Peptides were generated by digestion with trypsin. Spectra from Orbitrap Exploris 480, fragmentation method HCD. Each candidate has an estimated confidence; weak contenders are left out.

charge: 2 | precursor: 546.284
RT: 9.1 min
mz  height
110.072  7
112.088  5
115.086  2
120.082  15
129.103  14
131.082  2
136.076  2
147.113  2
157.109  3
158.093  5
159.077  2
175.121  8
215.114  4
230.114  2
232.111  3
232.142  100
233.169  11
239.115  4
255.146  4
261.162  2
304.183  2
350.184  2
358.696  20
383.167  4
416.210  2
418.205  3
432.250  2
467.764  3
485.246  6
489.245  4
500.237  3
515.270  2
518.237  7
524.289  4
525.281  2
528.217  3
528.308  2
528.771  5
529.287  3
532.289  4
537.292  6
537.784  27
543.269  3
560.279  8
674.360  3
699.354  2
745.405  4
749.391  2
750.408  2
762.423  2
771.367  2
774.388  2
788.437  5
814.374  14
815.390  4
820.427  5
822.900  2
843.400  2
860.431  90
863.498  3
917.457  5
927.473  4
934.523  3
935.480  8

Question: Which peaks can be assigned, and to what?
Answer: y1 at 175.12, y2 at 232.14, y4 at 418.21, y5 at 489.25, y6 at 560.28, y7 2+ at 358.70, y8 2+ at 416.21, b2 at 261.16, b4 at 532.29, b6 at 674.36, b7 at 745.41, b8 at 860.43, b9 at 917.46, y1-H2O at 157.11, y1-NH3 at 158.09, y2-NH3 at 215.11, y7-NH3 at 699.35, y7-NH3 2+ at 350.18, y8-NH3 at 814.37, y9-NH3 at 927.47, b4-NH3 at 515.27, b8-NH3 at 843.40, a2 at 233.17, imm. R-NH3 at 112.09, imm. F at 120.08

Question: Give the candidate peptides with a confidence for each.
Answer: FLDRAAADGR
Assignment confidence: 0.99

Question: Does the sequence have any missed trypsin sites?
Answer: Yes, 1: after R4.

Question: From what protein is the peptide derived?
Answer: NADP-dependent oxidoreductase domain protein (DEACI_1001, A0A8S0W258), residues 137 to 146.